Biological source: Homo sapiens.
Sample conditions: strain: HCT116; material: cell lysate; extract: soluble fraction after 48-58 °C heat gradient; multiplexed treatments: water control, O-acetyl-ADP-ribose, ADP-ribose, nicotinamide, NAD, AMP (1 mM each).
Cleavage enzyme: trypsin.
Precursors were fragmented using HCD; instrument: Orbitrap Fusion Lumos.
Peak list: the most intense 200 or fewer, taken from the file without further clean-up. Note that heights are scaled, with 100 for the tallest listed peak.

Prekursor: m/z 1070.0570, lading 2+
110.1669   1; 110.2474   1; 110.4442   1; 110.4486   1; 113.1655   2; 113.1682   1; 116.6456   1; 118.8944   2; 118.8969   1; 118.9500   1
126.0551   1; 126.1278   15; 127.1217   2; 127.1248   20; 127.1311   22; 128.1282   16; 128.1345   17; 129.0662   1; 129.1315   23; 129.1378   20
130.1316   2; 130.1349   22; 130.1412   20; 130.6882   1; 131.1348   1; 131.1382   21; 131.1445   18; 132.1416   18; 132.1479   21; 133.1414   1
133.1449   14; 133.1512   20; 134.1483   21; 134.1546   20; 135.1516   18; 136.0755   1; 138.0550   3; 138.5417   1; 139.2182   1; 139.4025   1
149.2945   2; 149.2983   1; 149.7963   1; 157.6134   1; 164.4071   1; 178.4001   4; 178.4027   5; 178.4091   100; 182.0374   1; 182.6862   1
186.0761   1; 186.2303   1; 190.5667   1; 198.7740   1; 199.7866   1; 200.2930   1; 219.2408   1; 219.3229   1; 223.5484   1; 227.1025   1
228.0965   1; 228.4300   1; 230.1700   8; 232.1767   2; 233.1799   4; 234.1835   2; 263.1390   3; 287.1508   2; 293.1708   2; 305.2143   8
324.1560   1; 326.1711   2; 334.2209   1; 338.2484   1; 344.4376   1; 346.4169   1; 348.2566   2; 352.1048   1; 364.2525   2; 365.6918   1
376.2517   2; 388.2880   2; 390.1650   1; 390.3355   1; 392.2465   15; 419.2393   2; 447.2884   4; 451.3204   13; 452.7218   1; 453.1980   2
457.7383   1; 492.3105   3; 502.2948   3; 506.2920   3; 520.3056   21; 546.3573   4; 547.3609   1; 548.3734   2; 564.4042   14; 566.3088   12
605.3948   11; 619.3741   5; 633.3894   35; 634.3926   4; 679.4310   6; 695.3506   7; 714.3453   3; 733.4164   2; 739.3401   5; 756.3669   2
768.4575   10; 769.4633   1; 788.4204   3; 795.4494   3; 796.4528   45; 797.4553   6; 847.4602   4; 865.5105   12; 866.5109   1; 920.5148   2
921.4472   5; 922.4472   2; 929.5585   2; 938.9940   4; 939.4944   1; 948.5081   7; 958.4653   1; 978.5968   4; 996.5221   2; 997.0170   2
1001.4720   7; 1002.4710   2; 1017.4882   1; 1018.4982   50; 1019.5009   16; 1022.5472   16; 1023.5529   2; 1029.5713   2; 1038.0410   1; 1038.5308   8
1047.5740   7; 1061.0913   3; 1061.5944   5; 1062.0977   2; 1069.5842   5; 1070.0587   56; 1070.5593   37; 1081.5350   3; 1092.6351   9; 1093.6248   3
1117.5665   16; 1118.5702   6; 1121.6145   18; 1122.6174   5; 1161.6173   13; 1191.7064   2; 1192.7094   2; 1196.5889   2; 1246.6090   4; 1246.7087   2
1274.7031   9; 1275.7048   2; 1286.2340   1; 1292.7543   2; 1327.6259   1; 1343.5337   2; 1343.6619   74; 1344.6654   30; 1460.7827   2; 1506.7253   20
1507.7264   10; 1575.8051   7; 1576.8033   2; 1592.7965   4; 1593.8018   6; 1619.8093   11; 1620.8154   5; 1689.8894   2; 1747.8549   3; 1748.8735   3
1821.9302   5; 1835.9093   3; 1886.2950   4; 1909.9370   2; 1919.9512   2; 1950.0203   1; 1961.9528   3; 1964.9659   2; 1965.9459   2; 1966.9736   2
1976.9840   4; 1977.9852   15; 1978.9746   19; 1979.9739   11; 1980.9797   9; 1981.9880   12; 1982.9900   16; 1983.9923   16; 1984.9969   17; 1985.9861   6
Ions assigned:
- tag reporter, 126.1278
- tag reporter, 127.1217
- tag reporter, 127.1248
- tag reporter, 127.1311
- tag reporter, 128.1282
- tag reporter, 128.1345
- tag reporter, 129.1315
- tag reporter, 129.1378
- tag reporter, 130.1316
- tag reporter, 130.1349
- tag reporter, 130.1412
- tag reporter, 131.1348
- tag reporter, 131.1382
- tag reporter, 131.1445
- tag reporter, 132.1416
- tag reporter, 132.1479
- tag reporter, 133.1414
- tag reporter, 133.1449
- tag reporter, 133.1512
- tag reporter, 134.1483
- tag reporter, 134.1546
- tag reporter, 135.1516
- Y immonium, 136.0755
- internal PE, 227.1025
- y_2, 263.1390
- cleaved tag, 305.2143
- internal PPE, 324.1560
- internal PEV, 326.1711
- a_1, 364.2525
- internal YPE, 390.1650
- b_1, 392.2465
- y_3, 419.2393
- internal PPEE, 453.1980
- a_2, 492.3105
- b_2-H2O, 502.2948
- b_2, 520.3056
- y_4, 566.3088
- a_3, 605.3948
- b_3, 633.3894
- b_3 iso1, 634.3926
- y_5, 695.3506
- internal PPEEFR, 756.3669
- a_4, 768.4575
- a_4 iso1, 769.4633
- b_4, 796.4528
- b_4 iso1, 797.4553
- y_7, 921.4472
- y_7 iso1, 922.4472
- b_13²⁺, 938.9940
- b_13²⁺ iso1, 939.4944
- y_8-NH3, 1001.4720
- y_8-NH3 iso1, 1002.4710
- y_8, 1018.4982
- y_8 iso1, 1019.5009
- b_6, 1022.5472
- b_6 iso1, 1023.5529
- precursor²⁺, 1070.0587
- precursor²⁺ iso1, 1070.5593
- a_7, 1093.6248
- y_9, 1117.5665
- y_9 iso1, 1118.5702
- b_7, 1121.6145
- b_7 iso1, 1122.6174
- y_10, 1246.6090
- y_11, 1343.6619
- y_11 iso1, 1344.6654
- y_12, 1506.7253
- y_12 iso1, 1507.7264
- y_13, 1619.8093
- y_13 iso1, 1620.8154
- y_14, 1747.8549
Top candidate: [+304.2071]-SQLYPEVPPEEFRPF
Reliability: near certain
Lower-ranked matches: -
Bond coverage: 12 of 14
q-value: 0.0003
From protein: COMM domain-containing protein 1 (COMMD1, Q8N668)
Neutral mass: 2138.099 Da